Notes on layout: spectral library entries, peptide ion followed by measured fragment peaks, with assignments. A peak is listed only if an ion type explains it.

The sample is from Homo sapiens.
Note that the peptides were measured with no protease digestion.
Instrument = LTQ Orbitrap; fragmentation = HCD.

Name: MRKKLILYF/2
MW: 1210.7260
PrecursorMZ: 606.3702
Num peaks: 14
120.080 46 Imm-F
136.075 235 Imm-Y
166.085 72 y_1+
329.148 328 y_2+
385.756 82 b_6++
442.233 42 y_3+
442.297 279 b_7++
523.828 999 b_8++
597.366 45 prec-H2O++
657.421 81 b_5+
742.509 73 a_6+
770.505 267 b_6+
855.593 72 a_7+
883.586 305 b_7+
Estimated confidence: 0.95

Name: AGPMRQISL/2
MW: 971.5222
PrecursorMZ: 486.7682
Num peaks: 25
129.065 79 b_2+
132.101 303 y_1+
201.122 123 y_2-H2O+
219.133 702 y_2+
226.118 72 b_3+
321.162 73 b_6++
377.703 90 b_7++
412.214 65 b_8-H2O++
412.711 62 b_8-NH3++
413.733 53 y_7-H2O++
414.229 38 y_7-NH3++
421.220 135 b_8++
422.737 999 y_7++
513.258 104 b_5+
616.375 131 y_5+
626.343 109 int(PMRQI)
641.318 322 b_6+
713.376 83 int(PMRQIS)
726.408 348 a_7+
747.416 191 y_6+
754.400 748 b_7+
823.424 112 b_8-H2O+
841.431 240 b_8+
844.468 195 y_7+
901.487 100 y_8+
Estimated confidence: 0.99